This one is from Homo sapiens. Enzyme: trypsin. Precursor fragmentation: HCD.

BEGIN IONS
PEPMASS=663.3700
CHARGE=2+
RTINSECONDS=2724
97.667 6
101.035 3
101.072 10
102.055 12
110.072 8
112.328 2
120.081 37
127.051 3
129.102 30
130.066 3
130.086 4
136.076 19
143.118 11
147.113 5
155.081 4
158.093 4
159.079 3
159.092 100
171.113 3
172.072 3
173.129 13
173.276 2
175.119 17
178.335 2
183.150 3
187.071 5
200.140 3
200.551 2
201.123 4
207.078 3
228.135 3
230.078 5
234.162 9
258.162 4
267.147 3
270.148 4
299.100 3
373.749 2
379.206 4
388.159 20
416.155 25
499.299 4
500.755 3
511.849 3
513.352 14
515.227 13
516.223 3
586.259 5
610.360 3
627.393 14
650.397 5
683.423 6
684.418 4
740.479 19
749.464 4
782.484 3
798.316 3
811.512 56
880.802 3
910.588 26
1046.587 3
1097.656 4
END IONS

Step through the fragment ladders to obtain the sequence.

Taking the precursor at m/z 663.3700 with its charge of 2+, we get a neutral mass of 1324.725 Da.

Start at 19.018 (water plus a proton) and follow the y series from the C-terminus:
y1 147.113: +128.095 = K
y ion 513.352: +366.239 = a gap, left open
y ion 627.393: +114.041 = N
y ion 740.479: +113.086 = L/I
y ion 811.512: +71.033 = A
y ion 910.588: +99.076 = V
Remainder from the last y ion to MH+: 415.14 = a gap, left open

b-ion ladder, read starting at the N-terminus, from a single proton (1.007):
b1 101.035: +100.028 = G with the terminal +43.01
b2 230.078: +129.043 = E
b3 416.155: +186.077 = W
b4 515.227: +99.072 = V
b5 586.259: +71.032 = A

These singly charged ions give only part of the sequence: (+43.01)-GEWVALN{366.239}K. Mass does not tell L from I, so L stands for either.

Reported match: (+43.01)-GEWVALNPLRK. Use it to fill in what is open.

Gap 366.239 -> PLR (366.238)
Calculated mass 1324.725 Da; observed 1324.725 Da.

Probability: 99%
Fragment ions: 147.113 [y1]; 513.352 [y4]; 627.393 [y5]; 740.479 [y6]; 811.512 [y7]; 910.588 [y8]; 101.035 [b1]; 230.078 [b2]; 416.155 [b3]; 515.227 [b4]; 586.259 [b5]; 129.102 [y1-H2O]; 130.086 [y1-NH3]; 610.360 [y5-NH3]; 388.159 [a3]; 143.118 [int VA-CO]; 171.113 [int VA]; 200.140 [int LN-CO]; 228.135 [int LN]; 102.055 [imm. E]; 159.092 [imm. W]